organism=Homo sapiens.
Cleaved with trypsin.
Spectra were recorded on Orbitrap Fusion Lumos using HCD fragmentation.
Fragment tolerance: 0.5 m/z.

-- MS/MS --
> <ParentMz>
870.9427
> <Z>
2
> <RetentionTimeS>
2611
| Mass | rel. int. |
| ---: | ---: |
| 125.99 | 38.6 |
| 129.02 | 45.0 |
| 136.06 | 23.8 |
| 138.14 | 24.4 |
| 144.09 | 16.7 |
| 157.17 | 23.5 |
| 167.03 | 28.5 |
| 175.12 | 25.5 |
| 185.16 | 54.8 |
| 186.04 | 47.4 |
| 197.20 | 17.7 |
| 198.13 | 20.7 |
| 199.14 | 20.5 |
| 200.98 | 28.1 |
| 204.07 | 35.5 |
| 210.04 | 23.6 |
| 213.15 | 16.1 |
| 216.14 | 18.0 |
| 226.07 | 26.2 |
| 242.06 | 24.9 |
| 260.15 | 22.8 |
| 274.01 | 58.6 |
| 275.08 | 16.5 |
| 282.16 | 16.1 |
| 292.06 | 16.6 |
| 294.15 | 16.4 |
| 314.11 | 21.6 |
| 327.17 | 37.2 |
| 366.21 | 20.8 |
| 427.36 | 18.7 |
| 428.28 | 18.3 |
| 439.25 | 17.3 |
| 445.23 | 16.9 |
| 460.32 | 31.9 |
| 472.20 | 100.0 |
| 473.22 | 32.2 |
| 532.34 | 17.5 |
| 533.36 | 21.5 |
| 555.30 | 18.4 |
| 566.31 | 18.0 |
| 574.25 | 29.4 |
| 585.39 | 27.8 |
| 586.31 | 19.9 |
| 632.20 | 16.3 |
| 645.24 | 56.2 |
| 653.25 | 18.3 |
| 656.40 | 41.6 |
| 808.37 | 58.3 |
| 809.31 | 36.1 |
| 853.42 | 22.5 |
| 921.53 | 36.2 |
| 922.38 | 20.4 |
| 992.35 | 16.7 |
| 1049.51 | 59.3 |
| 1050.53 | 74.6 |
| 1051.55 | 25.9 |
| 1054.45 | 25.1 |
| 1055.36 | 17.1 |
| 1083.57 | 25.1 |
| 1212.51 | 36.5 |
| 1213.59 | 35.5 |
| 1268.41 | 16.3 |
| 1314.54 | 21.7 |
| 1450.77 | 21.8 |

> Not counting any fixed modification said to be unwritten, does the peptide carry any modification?
No, there is none to report.

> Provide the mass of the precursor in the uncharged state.
With 1.00728 as the proton mass, (m/z − 1.00728) × 2 = 1739.871 Da.

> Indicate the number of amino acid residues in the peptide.
16 residues in total.

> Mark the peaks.
y1-H2O at 129.02, imm(Y) at 136.06, a2 at 157.17, b2-H2O at 167.03, b2 at 185.16, y2-H2O at 242.06, y2 at 260.15, b3 at 314.11, y4 at 460.32, y5 at 574.25, y6 at 645.24, y7 at 808.37, y7 isotope at 809.31, y8 at 921.53, y8 isotope at 922.38, y9 at 992.35, y10 at 1049.51, y11 at 1212.51

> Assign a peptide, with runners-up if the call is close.
IAENTYGAIYANAELK (confidence 0.99)